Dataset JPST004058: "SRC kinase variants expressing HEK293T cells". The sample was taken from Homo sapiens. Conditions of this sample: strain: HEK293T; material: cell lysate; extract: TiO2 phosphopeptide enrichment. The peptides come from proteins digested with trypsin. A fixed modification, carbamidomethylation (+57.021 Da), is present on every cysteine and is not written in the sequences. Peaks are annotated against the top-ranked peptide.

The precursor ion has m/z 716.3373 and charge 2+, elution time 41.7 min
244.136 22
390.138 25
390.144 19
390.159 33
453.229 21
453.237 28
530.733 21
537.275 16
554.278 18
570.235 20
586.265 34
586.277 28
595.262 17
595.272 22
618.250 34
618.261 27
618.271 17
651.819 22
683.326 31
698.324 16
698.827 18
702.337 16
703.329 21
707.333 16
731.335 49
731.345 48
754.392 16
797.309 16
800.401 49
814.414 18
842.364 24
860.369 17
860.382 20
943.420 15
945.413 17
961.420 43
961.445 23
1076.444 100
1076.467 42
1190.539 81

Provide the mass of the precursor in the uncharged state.
1430.660 Da, i.e. (m/z − 1.00728) × 2.

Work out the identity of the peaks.
390.14: y2, 618.25: y4, 731.34: y5, 860.38: y6, 961.42: y7, 1076.44: y8, 595.27: y9++, 651.82: y10++, 814.41: b7, 842.36: y6-H2O, 943.42: y7-H2O, 586.27: y9-H2O++, 453.24: b4-H2O, 554.28: b5-H2O, 683.33: b6-H2O, 707.33: prec-H2O++

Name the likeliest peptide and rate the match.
{"ELLDTELDLY(ph)K": "very high, 99%"}

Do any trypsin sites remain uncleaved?
No, none.